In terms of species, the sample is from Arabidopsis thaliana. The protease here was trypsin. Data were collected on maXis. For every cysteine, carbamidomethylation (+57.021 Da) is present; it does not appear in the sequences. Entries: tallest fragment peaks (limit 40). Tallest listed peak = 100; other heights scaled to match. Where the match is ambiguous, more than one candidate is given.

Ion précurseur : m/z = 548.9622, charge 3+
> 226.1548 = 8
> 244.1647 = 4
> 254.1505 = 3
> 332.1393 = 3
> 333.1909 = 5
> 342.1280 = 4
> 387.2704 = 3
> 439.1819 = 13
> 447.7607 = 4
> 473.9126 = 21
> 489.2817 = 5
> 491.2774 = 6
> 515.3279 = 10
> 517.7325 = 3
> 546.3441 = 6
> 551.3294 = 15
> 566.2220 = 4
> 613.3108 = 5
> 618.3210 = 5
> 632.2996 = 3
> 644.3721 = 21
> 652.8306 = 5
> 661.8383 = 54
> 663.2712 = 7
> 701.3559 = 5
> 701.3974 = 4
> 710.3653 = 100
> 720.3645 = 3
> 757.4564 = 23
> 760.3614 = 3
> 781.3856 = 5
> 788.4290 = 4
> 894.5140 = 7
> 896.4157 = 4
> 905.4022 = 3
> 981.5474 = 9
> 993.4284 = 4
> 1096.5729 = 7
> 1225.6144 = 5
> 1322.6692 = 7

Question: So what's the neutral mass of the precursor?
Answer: 1643.865 Da, calculated as (m/z − 1.00728) × 3.

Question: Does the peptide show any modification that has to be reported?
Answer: Negative.

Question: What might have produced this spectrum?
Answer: PKPPEDSHLEQIVR (near certain)

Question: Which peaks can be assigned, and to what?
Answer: b2 (226.15), int. PED (342.13), y3 (387.27), int. PPED (439.18), y7²⁺ (447.76), y12³⁺ (473.91), y8²⁺ (491.28), y4 (515.33), int. PEDSH (566.22), y10²⁺ (613.31), y5 (644.37), y11-H2O²⁺ (652.83), y11²⁺ (661.84), int. PPEDSH (663.27), y12-H2O²⁺ (701.36), y12²⁺ (710.37), y6 (757.46), y7 (894.51), y8 (981.55), y9 (1096.57), y10 (1225.61), y11 (1322.67)